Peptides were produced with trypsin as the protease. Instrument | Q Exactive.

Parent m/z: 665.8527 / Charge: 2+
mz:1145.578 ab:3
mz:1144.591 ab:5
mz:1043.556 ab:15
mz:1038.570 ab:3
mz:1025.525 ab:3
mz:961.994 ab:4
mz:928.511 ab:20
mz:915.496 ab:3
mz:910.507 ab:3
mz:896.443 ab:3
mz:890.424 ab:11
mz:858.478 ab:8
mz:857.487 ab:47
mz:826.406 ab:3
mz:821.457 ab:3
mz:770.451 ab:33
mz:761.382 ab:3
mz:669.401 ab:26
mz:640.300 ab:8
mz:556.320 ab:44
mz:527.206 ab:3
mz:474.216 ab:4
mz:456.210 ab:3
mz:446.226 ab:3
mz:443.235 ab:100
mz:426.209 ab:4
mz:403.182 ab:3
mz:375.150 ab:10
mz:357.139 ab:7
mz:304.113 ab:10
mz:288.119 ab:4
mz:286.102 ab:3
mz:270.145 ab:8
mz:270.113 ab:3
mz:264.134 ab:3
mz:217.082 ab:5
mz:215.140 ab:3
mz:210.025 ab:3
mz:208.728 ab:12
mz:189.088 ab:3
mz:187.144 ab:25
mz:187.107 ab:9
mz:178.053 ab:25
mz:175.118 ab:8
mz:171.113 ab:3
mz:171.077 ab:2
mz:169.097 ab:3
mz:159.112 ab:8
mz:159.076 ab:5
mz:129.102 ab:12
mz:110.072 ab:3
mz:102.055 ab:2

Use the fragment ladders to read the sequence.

Converting the precursor at m/z 665.8527 (2+) to neutral mass gives 1329.691 Da.

Here is the y series, read from the C-terminus and starting from water plus a proton (19.018):
y1 175.118: +156.100 = R
y ion 443.235: +268.117 = a gap that could be H + M
y ion 556.320: +113.085 = L/I
y ion 669.401: +113.081 = L/I
y ion 770.451: +101.050 = T
y ion 857.487: +87.036 = S
y ion 928.511: +71.024 = A
y ion 1043.556: +115.045 = D
y ion 1144.591: +101.035 = T
End of the y ladder to MH+: 186.11 = a gap that could be S + V

b ions in order from the N-terminus, measured from a proton (1.007):
b2 187.107: +186.100 = a gap that could be S + V
b4 403.182: +216.075 = a gap that could be D + T, or E + S
b5 474.216: +71.034 = A

These singly charged ions give only part of the sequence: [186.100 Da]TDASTLL[268.117 Da]R. I and L are not distinguished.

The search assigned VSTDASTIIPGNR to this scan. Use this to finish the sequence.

VS accounts for the 186.100 gap (calc. 186.100).
PGN accounts for the 268.117 gap (calc. 268.117).
The peptide's calculated mass is 1329.689 Da.

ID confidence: 99%
Identified fragments:
159.076 internal AS
159.112 a2
169.097 b2-H2O
171.077 internal ST-H2O
175.118 y1
187.107 b2
187.144 internal TI-CO
189.088 internal ST
215.140 internal TI
217.082 internal TD
270.145 b3-H2O
286.102 internal STD-H2O
288.119 internal TDA
304.113 internal STD
375.150 internal STDA
403.182 b4
426.209 y4-NH3
443.235 y4
446.226 a5
456.210 b5-H2O
474.216 b5
556.320 y5
669.401 y6
770.451 y7
857.487 y8
910.507 y9-H2O
928.511 y9
1025.525 y10-H2O
1043.556 y10
1144.591 y11